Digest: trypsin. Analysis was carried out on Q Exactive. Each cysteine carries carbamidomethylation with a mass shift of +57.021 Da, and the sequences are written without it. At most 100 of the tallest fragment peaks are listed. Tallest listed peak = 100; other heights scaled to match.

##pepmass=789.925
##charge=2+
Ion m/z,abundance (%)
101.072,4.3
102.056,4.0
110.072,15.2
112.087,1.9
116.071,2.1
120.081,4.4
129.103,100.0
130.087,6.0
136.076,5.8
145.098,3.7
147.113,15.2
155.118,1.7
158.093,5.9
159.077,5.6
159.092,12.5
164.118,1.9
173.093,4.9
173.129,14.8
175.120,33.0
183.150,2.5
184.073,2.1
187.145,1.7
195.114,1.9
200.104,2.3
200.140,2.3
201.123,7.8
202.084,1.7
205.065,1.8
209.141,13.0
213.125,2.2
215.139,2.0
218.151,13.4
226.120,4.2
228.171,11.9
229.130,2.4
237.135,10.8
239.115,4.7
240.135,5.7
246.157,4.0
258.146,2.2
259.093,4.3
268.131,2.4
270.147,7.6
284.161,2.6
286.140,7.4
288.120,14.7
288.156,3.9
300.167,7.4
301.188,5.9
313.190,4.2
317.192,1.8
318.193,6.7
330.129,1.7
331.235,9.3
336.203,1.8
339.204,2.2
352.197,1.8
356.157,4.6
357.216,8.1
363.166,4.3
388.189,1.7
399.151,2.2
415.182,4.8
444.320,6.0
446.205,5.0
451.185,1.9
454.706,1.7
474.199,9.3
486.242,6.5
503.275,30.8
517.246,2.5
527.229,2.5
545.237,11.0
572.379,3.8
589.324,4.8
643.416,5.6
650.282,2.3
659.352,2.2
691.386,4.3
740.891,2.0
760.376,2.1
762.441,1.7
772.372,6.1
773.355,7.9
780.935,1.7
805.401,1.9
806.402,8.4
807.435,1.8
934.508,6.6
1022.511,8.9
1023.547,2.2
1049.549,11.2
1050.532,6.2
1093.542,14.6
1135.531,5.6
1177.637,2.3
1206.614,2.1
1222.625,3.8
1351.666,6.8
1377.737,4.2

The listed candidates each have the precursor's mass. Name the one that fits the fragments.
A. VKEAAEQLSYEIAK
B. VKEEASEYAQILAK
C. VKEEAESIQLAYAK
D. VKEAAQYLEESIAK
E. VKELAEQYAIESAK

B; VKEEASEYAQILAK.

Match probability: 99%
Fragment matches: 147.113 y1 | 218.151 y2 | 331.235 y3 | 444.320 y4 | 572.379 y5 | 643.416 y6 | 1222.625 y11 | 1351.666 y12 | 228.171 b2 | 357.216 b3 | 1135.531 b10 | 129.103 y1-H2O | 130.087 y1-NH3 | 200.140 y2-H2O | 201.123 y2-NH3 | 339.204 b3-H2O | 288.120 int(EAS) | 313.190 int(AQI) | 330.129 int(EEA) | 363.166 int(YAQ) | 451.185 int(ASEY) | 101.072 immonium Q | 102.056 immonium E | 136.076 immonium Y